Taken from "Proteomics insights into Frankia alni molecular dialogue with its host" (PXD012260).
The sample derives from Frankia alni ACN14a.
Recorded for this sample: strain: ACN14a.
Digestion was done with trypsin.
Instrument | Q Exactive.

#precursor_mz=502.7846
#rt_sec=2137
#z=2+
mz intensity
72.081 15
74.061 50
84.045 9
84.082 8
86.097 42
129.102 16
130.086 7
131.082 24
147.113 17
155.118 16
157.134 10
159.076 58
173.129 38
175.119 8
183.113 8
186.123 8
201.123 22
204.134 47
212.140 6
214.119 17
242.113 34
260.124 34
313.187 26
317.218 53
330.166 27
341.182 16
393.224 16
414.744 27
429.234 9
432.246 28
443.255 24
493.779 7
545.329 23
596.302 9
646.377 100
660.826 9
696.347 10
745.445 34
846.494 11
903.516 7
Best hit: TGTVTLDIGK
Chance of being right: 99%
Monoisotopic mass: 1003.5550 Da; Explained intensity: 85%; Cleavages seen: 9 of 9; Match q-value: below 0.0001; Taxon: Frankia alni; Observed mass: 1003.555 Da; Order taken from the database: none
Ion assignments: 147.113 (y1), 204.134 (y2), 317.218 (y3), 432.246 (y4), 545.329 (y5), 646.377 (y6), 745.445 (y7), 846.494 (y8), 903.516 (y9), 159.076 (b2), 260.124 (b3), 129.102 (y1-H2O), 130.086 (y1-NH3), 186.123 (y2-H2O), 414.744 (y8-H2O^2+), 443.255 (y9-H2O^2+), 242.113 (b3-H2O), 341.182 (b4-H2O), 74.061 (a1), 131.082 (a2), 493.779 (prec-H2O^2+), 173.129 (internal TV-CO), 183.113 (internal TV-H2O), 201.123 (internal TV), 330.166 (internal TLD), 429.234 (internal VTLD), 72.081 (immonium V), 84.082 (immonium K-NH3), 86.097 (immonium L/I)